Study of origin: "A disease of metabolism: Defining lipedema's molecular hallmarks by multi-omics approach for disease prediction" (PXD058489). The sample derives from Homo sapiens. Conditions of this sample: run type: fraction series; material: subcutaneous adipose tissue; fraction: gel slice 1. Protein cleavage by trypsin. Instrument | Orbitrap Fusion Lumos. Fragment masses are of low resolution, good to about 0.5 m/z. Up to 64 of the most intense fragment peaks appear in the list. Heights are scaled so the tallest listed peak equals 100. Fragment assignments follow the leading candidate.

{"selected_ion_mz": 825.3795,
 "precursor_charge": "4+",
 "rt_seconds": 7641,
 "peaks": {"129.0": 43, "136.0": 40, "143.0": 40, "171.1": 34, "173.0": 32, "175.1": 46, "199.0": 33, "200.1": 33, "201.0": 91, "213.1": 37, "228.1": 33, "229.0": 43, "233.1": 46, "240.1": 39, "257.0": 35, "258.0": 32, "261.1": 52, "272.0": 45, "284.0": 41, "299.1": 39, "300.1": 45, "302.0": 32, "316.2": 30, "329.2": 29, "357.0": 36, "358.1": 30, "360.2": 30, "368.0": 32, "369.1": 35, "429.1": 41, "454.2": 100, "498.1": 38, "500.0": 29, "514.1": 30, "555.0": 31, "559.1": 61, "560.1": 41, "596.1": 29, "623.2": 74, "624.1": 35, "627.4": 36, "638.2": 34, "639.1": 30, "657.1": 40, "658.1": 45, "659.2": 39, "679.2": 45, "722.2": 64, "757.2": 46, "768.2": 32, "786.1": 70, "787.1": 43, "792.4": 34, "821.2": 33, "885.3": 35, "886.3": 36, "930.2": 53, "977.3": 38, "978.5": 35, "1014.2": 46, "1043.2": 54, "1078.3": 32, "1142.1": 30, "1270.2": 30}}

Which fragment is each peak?
m/z 175.1: y1+ +R
m/z 272.0: y2+ +P
m/z 623.2: y5+ +GM[+15.9949]M[+15.9949]
m/z 786.1: y6+ +Y
m/z 885.3: y7+ +V
m/z 1014.2: y8+ +E
m/z 1270.2: y10+ +QQ
m/z 171.1: b2+ +VA
m/z 300.1: b3+ +E
m/z 657.1: b6+ +DLE
m/z 329.2: b6++
m/z 930.2: b9+ +SEG
m/z 1043.2: b10+ +L
m/z 768.2: y6-H2O+
m/z 143.0: a2+
m/z 500.0: a5+
m/z 136.0: Y immonium
m/z 624.1: y5+ isotope
m/z 787.1: y6+ isotope

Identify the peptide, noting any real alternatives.
VAEDLESEGLMAEEVQAVQQQEVYGM[+15.9949]M[+15.9949]PR
Confidence in the match: very high, 99%
Also possible: n/a